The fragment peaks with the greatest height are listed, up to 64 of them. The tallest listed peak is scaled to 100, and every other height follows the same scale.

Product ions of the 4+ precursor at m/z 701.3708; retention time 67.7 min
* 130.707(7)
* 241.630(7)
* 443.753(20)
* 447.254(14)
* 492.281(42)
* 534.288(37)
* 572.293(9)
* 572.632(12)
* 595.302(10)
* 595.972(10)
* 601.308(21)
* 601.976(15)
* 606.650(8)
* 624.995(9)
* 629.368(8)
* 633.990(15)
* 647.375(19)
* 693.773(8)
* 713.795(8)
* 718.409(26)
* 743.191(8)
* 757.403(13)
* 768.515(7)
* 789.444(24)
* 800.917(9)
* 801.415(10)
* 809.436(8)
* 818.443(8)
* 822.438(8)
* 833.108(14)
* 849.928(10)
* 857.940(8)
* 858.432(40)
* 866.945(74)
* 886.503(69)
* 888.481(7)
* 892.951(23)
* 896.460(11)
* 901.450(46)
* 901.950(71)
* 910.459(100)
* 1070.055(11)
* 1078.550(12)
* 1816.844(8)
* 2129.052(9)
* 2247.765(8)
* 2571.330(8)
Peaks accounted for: 910.459 [b16 2+] | 866.945 [b15 2+] | 901.950 [b16-NH3 2+] | 886.503 [y9] | 901.450 [b16-H2O 2+] | 492.281 [y10 2+] | 858.432 [b15-NH3 2+] | 534.288 [y5] | 718.409 [y7] | 789.444 [y8] | 443.753 [y9 2+] | 647.375 [y6] | 447.254 [y4] | 757.403 [b13-NH3 2+] | 1078.550 [b20 2+] | 801.415 [b14-NH3 2+ isotope] | 800.917 [b14-NH3 2+] | 629.368 [y6-H2O] | 857.940 [b15-H2O 2+] | 809.436 [b14 2+]
Putative peptide: QPLLVRSRC[+57.0215]YSLGSDSPPAALSAQTK
How sure: fairly confident
PTMs: carbamidomethylation on C9
Mass error: +1.7 ppm
Matched intensity: 70%
Bond coverage: 9 of 25
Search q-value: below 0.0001
Protein: Uncharacterized protein LOC113500097 isoform X1 (LOC113500097, A0A7E5W7H3)

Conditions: In terms of species, the sample is from Trichoplusia ni. Experimental condition: strain: High Five cells; material: purified recombinant human UBR4/KCMF1/CALM1 complex with copurified insect proteins; extract: HisTrap affinity and size-exclusion purification. Peptides were produced with trypsin as the protease. Which instrument and fragmentation? Orbitrap Exploris 480 and HCD.